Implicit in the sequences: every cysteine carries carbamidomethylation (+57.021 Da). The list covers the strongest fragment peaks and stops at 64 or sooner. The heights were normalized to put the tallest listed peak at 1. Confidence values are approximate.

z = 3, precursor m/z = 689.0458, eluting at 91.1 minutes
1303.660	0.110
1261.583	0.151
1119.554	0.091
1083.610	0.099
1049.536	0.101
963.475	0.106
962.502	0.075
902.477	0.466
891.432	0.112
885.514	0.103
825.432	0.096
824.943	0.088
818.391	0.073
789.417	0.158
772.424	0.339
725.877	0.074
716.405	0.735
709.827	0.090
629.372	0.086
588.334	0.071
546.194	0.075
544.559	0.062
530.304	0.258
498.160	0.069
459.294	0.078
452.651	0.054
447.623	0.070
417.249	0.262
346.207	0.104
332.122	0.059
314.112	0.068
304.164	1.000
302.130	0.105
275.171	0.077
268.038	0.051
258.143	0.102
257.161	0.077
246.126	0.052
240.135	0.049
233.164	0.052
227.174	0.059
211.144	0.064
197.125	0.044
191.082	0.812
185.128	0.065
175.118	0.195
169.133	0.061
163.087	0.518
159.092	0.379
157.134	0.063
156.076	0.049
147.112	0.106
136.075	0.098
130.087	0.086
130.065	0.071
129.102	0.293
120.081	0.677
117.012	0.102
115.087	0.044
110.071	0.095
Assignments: 110.071 Imm-H, 120.081 Imm-F, 129.102 y1-H2O, 130.087 y1-NH3, 147.112 y1, 157.134 LA-CO internal, 163.087 a1, 185.128 LA internal, 191.082 b1, 227.174 IL internal, 257.161 y2-H2O, 258.143 y2-NH3, 275.171 y2, 304.164 b2, 346.207 y3, 417.249 b3, 459.294 y4, 588.334 y5, 789.417 y16++, 824.943 y17++
Best hit: (carb)-FILAGAGGVNHNALVELAQK
Chance of being right: 40%
Precursor neutral mass: 2064.116 Da

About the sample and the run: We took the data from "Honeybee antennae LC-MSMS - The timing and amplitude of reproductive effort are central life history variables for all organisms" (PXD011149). Organism(s): Apis mellifera. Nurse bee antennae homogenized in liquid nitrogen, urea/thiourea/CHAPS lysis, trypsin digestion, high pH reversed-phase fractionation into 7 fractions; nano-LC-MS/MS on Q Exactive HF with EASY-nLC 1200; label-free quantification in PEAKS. The digesting enzyme was trypsin.